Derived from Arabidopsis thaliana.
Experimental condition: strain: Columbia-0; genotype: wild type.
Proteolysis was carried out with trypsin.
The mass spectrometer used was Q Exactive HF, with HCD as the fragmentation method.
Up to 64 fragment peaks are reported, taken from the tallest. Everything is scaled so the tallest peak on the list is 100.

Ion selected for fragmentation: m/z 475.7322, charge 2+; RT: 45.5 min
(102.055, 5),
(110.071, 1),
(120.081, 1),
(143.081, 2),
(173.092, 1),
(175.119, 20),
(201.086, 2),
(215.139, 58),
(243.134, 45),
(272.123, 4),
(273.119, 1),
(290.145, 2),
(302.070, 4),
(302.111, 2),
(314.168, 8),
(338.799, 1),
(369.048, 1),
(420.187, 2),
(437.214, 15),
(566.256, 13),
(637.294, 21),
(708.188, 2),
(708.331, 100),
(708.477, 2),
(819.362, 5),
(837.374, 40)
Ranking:
  IEAAEFDR	0.99
Chemical formula: C41H63N11O15
Monoisotopic mass: 949.4505 Da
Mass error: -0.7 ppm
Bonds covered: 7 of 7
Residues the ladder does not order: none
Fragment ions: imm. E 102.055; imm. F 120.081; int AA 143.081; int EA-CO 173.092; y1 175.119; int EA 201.086; a2 215.139; b2 243.134; int EAA 272.123; y2-NH3 273.119; y2 290.145; b3 314.168; y3-NH3 420.187; y3 437.214; y4 566.256; y5 637.294; y6 708.331; y7-H2O 819.362; y7 837.374